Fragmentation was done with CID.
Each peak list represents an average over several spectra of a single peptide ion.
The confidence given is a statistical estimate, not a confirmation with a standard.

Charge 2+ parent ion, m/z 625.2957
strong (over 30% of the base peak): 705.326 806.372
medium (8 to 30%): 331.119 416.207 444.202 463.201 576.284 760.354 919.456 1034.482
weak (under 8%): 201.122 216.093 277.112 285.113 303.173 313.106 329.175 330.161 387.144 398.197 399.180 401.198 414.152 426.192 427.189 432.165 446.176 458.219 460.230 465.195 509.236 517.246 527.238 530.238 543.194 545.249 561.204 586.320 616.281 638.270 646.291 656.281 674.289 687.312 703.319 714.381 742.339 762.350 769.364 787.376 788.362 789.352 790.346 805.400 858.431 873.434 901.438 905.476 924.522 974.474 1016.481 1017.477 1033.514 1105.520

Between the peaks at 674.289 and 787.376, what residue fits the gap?
The gap is 113.087, which matches leucine or isoleucine (L/I), residue mass 113.084.

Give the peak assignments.
303.17 y2, 463.20 y3, 576.28 y4, 705.33 y5, 806.37 y6, 919.46 y7, 460.23 y7^2, 1034.48 y8, 1105.52 y9, 216.09 b3, 331.12 b4, 444.20 b5, 545.25 b6, 674.29 b7, 787.38 b8, 446.18 y3-17, 687.31 y5-18, 788.36 y6-18, 789.35 y6-17, 901.44 y7-18, 509.24 y8-17^2, 313.11 b4-18, 426.19 b5-18, 527.24 b6-18, 656.28 b7-18, 769.36 b8-18, 416.21 a5, 646.29 a7, 616.28 precursor-18^2, 330.16 internal-DIT, 401.20 internal-ADIT, 427.19 b5-18 isotope, 790.35 y6-17 isotope

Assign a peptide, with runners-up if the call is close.
SGADITEIC[Carbamidomethyl]QR - firm